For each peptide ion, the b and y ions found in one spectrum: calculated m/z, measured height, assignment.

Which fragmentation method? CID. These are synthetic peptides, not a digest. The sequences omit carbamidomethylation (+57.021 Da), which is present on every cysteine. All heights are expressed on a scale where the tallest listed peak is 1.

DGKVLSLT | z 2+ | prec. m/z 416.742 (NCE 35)
120.066 ... 0.08 "y1"; 173.056 ... 0.05 "b2"; 200.613 ... 0.01 "b4²⁺"; 233.150 ... 0.07 "y2"
257.155 ... 0.01 "b5²⁺"; 300.671 ... 0.01 "b6²⁺"; 301.151 ... 0.05 "b3"; 320.182 ... 0.28 "y3"
330.718 ... 0.01 "y6²⁺"; 357.213 ... 0.08 "b7²⁺"; 359.229 ... 0.01 "y7²⁺"; 400.219 ... 0.07 "b4"
433.266 ... 0.05 "y4"; 513.303 ... 0.68 "b5"; 532.334 ... 0.07 "y5"; 600.335 ... 0.14 "b6"
660.429 ... 0.03 "y6"; 713.419 ... 1.00 "b7"; 717.451 ... 0.01 "y7"

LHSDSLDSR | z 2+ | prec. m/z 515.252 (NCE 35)
175.119 ... 0.09 "y1"; 227.108 ... 0.03 "b4²⁺"; 251.150 ... 0.53 "b2"; 262.151 ... 0.81 "y2"
270.624 ... 0.02 "b5²⁺"; 289.151 ... 0.03 "y5²⁺"; 327.166 ... 0.01 "b6²⁺"; 338.182 ... 0.08 "b3"
377.178 ... 0.03 "y3"; 384.680 ... 0.06 "b7²⁺"; 390.180 ... 0.02 "y7²⁺"; 428.196 ... 0.04 "b8²⁺"
453.209 ... 0.18 "b4"; 458.710 ... 0.43 "y8²⁺"; 490.262 ... 0.08 "y4"; 540.241 ... 0.04 "b5"
577.294 ... 0.14 "y5"; 653.325 ... 0.04 "b6"; 692.321 ... 0.16 "y6"; 768.352 ... 0.83 "b7"
779.353 ... 1.00 "y7"; 855.384 ... 0.06 "b8"; 916.412 ... 0.01 "y8"

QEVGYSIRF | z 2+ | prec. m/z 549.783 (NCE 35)
166.086 ... 0.05 "y1"; 258.108 ... 0.08 "b2"; 322.187 ... 0.21 "y2"; 343.187 ... 0.02 "y5²⁺"
357.177 ... 0.12 "b3"; 371.698 ... 0.01 "y6²⁺"; 414.198 ... 0.02 "b4"; 421.232 ... 0.24 "y7²⁺"
435.271 ... 0.11 "y3"; 467.243 ... 0.21 "b8²⁺"; 522.303 ... 1.00 "y4"; 577.262 ... 0.05 "b5"
664.294 ... 0.01 "b6"; 685.367 ... 0.14 "y5"; 742.388 ... 0.44 "y6"; 777.378 ... 0.01 "b7"
841.457 ... 0.18 "y7"; 933.479 ... 0.03 "b8"; 970.499 ... 0.01 "y8"